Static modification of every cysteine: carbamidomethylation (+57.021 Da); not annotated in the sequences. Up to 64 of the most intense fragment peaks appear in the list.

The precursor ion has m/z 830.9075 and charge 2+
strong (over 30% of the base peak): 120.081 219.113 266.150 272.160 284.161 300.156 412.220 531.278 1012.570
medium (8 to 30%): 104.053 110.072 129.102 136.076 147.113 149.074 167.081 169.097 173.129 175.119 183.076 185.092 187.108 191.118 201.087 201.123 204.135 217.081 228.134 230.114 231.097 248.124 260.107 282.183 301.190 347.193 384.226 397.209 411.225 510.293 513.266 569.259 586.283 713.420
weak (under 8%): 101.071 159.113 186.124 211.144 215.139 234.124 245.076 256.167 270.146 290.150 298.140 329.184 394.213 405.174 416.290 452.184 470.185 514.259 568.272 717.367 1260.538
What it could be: {"FAADDEPTTPAELVGK": "very strong, 99%"}
Formula: C73H113N17O27
Calculated mass: 1659.7992 Da
Backbone bonds with an ion: 8 of 15
Protein: Fatty acid synthase subunit beta (FAS1, P07149)
Position in protein: 48-63
Residues the ladder does not order: F1-A2, D5-E6, P7-T9, P10-E12, L13-V14
Labelled peaks:
- imm(F), 120.081
- y(1)-H2O, 129.102
- y(1), 147.113
- y(2)-H2O, 186.124
- y(2)-NH3, 187.108
- a(2), 191.118
- y(2), 204.135
- b(2), 219.113
- b(3), 290.150
- b(4), 405.174
- y(4), 416.290
- y(7), 713.420
- y(10), 1012.570

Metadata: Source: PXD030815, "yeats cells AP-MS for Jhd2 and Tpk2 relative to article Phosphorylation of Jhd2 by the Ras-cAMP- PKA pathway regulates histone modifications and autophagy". Sample species: Saccharomyces cerevisiae. Sample details: material: affinity-purified protein complexes from cell lysate; medium: YPD rich medium; time: grown to OD600 1.0; extract: anti-FLAG or IgG bead affinity purification, on-bead trypsin digest. The sample was digested using trypsin. Spectra were acquired by HCD fragmentation; the instrument was Q Exactive HF.